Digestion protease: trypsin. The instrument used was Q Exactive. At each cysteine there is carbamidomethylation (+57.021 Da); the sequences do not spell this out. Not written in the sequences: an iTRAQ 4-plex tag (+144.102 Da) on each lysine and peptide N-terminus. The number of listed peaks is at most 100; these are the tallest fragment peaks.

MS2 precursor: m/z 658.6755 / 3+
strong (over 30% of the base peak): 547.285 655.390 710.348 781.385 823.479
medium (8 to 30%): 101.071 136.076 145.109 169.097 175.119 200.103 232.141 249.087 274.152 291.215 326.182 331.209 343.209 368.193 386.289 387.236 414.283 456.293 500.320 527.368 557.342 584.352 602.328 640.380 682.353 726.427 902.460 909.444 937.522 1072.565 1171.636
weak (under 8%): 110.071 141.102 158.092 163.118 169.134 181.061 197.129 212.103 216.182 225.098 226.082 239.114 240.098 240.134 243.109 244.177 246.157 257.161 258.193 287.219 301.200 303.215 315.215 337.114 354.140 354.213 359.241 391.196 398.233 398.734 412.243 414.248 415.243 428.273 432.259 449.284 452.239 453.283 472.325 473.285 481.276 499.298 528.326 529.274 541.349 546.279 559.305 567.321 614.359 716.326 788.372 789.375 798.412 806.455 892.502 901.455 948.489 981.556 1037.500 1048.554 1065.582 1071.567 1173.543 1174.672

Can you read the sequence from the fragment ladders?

Precursor m/z 658.6755, charge 3+, neutral mass 1973.005 Da.

y ions in order from the C-terminus, measured from water plus a proton (19.018):
y1 175.119: +156.101 = R
y2 246.157: +71.038 = A
y3 343.209: +97.052 = P
y4 456.293: +113.084 = L/I
y5 584.352: +128.059 = Q
y6 655.390: +71.038 = A
y7 726.427: +71.037 = A
y8 823.479: +97.052 = P
y9 937.522: +114.043 = N
y10 1065.582: +128.060 = Q
Last y ion to whole peptide (MH+): 908.43 = an unassigned stretch

b series, read from the N-terminus, beginning at a proton (1.007):
b1 232.141: +231.134 = S with the terminal +144.10
b2 331.209: +99.068 = V
b3 432.259: +101.050 = T
b4 547.285: +115.026 = D
b5 710.348: +163.063 = Y
b6 781.385: +71.037 = A
b7 909.444: +128.059 = Q
b8 1037.500: +128.056 = Q

The sequence assigned to this spectrum is SVTDYAQQNPAAQLPAR, and its computed mass is 1973.009 Da. These steps cannot tell L from I.

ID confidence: high
Peaks accounted for: 175.12 y1, 246.16 y2, 343.21 y3, 456.29 y4, 584.35 y5, 655.39 y6, 726.43 y7, 823.48 y8, 412.24 y8++, 937.52 y9, 1065.58 y10, 232.14 b1, 331.21 b2, 432.26 b3, 547.29 b4, 710.35 b5, 781.39 b6, 909.44 b7, 1037.50 b8, 158.09 y1-NH3, 326.18 y3-NH3, 567.32 y5-NH3, 806.46 y8-NH3, 1048.55 y10-NH3, 414.25 b3-H2O, 529.27 b4-H2O, 303.22 a2, 682.35 a5, 141.10 int(PA-CO), 169.10 int(PA), 200.10 int(AQ), 212.10 int(NP), 240.13 int(PAA), 243.11 int(QN), 368.19 int(PAAQ), 481.28 int(PAAQL), 101.07 imm. Q, 136.08 imm. Y, 145.11 cleaved tag